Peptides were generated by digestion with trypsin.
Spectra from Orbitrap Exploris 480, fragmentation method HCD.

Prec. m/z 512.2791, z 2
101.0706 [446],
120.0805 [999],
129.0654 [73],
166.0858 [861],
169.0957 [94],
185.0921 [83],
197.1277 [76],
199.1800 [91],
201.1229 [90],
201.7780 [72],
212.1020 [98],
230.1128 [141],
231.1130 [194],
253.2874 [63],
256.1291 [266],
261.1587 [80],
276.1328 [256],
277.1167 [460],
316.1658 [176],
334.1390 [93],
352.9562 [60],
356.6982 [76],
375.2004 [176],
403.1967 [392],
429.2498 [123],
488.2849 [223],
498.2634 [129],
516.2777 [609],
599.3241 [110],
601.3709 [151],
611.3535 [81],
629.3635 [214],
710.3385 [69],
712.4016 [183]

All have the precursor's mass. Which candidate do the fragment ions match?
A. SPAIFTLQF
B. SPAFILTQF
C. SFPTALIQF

SPAFILTQF, choice B. Matched b and y ion counts: 4 for A, 6 for B and 1 for C.

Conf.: confident
Peak annotations: imm. Q 101.0706, imm. F 120.0805, y1 166.0858, PA internal 169.0957, b2 185.0921, TQ-H2O internal 212.1020, TQ internal 230.1128, b3 256.1291, FI internal 261.1587, y2-H2O 276.1328, y2-NH3 277.1167, PAF internal 316.1658, a4 375.2004, b4 403.1967, PAFI internal 429.2498, a5 488.2849, b5 516.2777, a6 601.3709, b6-H2O 611.3535, b6 629.3635, b7-H2O 712.4016